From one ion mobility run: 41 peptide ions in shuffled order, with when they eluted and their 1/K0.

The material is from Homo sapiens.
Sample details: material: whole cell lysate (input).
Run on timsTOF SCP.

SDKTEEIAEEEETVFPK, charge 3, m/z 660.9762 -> 1/K0 0.942, RT 33.8 min
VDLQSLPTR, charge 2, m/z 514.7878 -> 1/K0 0.838, RT 27.6 min
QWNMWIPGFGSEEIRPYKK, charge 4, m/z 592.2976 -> 1/K0 0.822, RT 48.1 min
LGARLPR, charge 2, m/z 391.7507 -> 1/K0 0.795, RT 13.4 min
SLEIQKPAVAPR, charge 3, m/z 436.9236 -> 1/K0 0.785, RT 23.9 min
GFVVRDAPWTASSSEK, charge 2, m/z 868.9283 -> 1/K0 1.116, RT 32.2 min
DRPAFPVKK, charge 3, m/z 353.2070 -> 1/K0 0.673, RT 15.0 min
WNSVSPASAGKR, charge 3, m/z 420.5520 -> 1/K0 0.764, RT 15.3 min
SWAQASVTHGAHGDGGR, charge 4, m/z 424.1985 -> 1/K0 0.786, RT 14.3 min
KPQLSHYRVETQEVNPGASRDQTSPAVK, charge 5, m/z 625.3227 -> 1/K0 0.922, RT 19.8 min
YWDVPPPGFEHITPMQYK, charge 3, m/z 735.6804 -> 1/K0 0.878, RT 45.3 min
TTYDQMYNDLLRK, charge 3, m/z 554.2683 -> 1/K0 0.807, RT 37.1 min
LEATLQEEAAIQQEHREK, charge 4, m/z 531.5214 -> 1/K0 0.815, RT 23.2 min
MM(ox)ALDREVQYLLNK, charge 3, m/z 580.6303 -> 1/K0 0.869, RT 43.1 min
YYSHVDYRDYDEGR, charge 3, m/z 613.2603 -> 1/K0 0.853, RT 19.2 min
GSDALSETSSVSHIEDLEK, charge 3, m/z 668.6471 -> 1/K0 0.937, RT 33.2 min
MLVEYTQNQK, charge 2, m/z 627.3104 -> 1/K0 0.928, RT 21.9 min
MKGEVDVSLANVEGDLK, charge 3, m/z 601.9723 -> 1/K0 0.839, RT 38.9 min
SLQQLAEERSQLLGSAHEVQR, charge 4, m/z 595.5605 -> 1/K0 0.863, RT 35.5 min
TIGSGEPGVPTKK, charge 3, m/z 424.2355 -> 1/K0 0.762, RT 15.1 min
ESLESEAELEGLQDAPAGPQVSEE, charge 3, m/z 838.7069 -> 1/K0 0.976, RT 41.0 min
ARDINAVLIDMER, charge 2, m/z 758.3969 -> 1/K0 1.033, RT 37.6 min
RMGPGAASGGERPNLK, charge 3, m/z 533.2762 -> 1/K0 0.869, RT 14.0 min
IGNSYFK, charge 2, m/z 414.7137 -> 1/K0 0.744, RT 20.4 min
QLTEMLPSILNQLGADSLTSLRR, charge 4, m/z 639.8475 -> 1/K0 0.912, RT 61.8 min
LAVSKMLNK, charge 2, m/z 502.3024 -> 1/K0 0.850, RT 15.2 min
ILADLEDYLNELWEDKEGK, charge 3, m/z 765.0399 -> 1/K0 0.976, RT 60.4 min
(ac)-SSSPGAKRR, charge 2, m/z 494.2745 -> 1/K0 0.829, RT 13.7 min
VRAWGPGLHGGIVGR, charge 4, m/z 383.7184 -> 1/K0 0.770, RT 27.2 min
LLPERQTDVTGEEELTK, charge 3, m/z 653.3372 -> 1/K0 0.842, RT 26.3 min
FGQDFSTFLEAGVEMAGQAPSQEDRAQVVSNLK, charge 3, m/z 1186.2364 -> 1/K0 1.250, RT 56.3 min
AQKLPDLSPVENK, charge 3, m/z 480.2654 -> 1/K0 0.801, RT 26.8 min
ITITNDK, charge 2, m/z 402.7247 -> 1/K0 0.733, RT 14.2 min
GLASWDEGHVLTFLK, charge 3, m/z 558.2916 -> 1/K0 0.825, RT 47.9 min
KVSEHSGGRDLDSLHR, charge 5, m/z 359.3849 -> 1/K0 0.705, RT 11.8 min
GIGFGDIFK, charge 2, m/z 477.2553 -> 1/K0 0.796, RT 45.9 min
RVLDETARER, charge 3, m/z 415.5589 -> 1/K0 0.745, RT 11.5 min
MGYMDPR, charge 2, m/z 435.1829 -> 1/K0 0.787, RT 18.8 min
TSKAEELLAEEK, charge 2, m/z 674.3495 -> 1/K0 0.973, RT 21.7 min
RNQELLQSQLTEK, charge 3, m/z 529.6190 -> 1/K0 0.809, RT 23.2 min
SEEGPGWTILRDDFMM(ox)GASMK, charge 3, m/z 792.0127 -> 1/K0 0.932, RT 50.3 min